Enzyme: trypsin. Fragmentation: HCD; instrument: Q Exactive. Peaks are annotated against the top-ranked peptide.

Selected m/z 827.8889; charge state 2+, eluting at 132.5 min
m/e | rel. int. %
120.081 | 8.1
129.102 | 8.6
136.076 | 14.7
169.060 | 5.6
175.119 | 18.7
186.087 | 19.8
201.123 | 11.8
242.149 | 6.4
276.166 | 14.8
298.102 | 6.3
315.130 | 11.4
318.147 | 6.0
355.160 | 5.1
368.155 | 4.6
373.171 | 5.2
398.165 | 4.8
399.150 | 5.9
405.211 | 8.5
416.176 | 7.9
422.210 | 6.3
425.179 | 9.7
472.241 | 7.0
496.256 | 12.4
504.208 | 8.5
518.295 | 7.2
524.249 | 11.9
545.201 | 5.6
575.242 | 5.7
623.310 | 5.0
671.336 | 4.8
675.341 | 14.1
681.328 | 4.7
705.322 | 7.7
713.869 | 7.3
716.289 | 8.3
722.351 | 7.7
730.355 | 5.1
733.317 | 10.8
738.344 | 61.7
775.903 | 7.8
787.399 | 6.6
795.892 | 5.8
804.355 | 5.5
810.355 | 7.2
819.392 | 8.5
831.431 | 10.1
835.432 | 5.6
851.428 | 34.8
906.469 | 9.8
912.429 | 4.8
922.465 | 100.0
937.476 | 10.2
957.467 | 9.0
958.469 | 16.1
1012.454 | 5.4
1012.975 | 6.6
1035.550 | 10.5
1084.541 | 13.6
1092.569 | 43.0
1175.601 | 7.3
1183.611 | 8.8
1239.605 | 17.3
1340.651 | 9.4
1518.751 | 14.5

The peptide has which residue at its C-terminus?
R, arginine.

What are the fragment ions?
b2-NH3 169.06 | y1 175.12 | b2 186.09 | int(GIA) 242.15 | y2 276.17 | b3-NH3 298.10 | b3 315.13 | int(M(+15.99)GI) 318.15 | b4-H2O 398.17 | b4-NH3 399.15 | y3 405.21 | b4 416.18 | y4 518.30 | b5-H2O 545.20 | y5 681.33 | a7 705.32 | b7-NH3 716.29 | b7 733.32 | y6 738.34 | p-CH4SO^2+ 795.89 | b8 804.36 | y7 851.43 | y8 922.47 | y9 1035.55 | y10 1092.57 | y11-CH4SO 1175.60 | y11 1239.61 | y12 1340.65

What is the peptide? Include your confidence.
ANETM(+15.99)GIALGM(+31.99)IETR (very likely, 90%)

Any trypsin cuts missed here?
No missed cleavages.

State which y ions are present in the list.
y1, y2, y3, y4, y5, y6, y7, y8, y9, y10, y11 and y12.